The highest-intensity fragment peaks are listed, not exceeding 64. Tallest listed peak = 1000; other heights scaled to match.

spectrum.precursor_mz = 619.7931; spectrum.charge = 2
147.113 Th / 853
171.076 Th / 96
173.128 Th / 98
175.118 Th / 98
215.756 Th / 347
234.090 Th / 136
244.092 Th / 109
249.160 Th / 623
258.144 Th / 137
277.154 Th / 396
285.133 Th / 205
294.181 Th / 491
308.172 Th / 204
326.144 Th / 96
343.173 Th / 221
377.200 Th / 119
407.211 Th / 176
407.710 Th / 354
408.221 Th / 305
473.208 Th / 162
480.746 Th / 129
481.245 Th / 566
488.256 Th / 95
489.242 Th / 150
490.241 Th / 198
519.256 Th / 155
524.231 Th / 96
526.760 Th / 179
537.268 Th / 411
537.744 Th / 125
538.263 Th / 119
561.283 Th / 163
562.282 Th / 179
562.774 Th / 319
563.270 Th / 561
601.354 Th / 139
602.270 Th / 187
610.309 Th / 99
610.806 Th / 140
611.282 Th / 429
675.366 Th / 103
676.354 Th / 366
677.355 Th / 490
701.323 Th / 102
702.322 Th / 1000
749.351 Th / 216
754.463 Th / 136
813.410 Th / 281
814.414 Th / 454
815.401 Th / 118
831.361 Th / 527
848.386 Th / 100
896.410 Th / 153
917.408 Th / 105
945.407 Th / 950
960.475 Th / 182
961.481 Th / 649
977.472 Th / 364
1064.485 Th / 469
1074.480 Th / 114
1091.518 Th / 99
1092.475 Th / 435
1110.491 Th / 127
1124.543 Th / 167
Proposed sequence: GERFPDENFK (confident, 99%)
PTMs: none; Elemental formula: C55H79N15O18; Share of listed intensity explained: 45%; Cleavages seen: 7 of 9; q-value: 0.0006
Marked peaks: y1 (147.113) | int(EN) (244.092) | y2-17 (277.154) | y2 (294.181) | b3-17 (326.144) | b3 (343.173) | y3 (408.221) | b8^2 (473.208) | b4 (490.241) | y4-18 (519.256) | y8^2 (526.760) | y4 (537.268) | p-17^2 (611.282) | b6 (702.322) | y6 (749.351) | b7 (831.361) | y7 (896.410) | a8 (917.408) | b8 (945.407) | a9 (1064.485) | b9 (1092.475)

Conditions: The sample was sourced from Bos taurus. Recorded for this sample: material: testes parenchyma. Enzyme used for proteolysis: trypsin. Spectra from Q Exactive, fragmentation method HCD.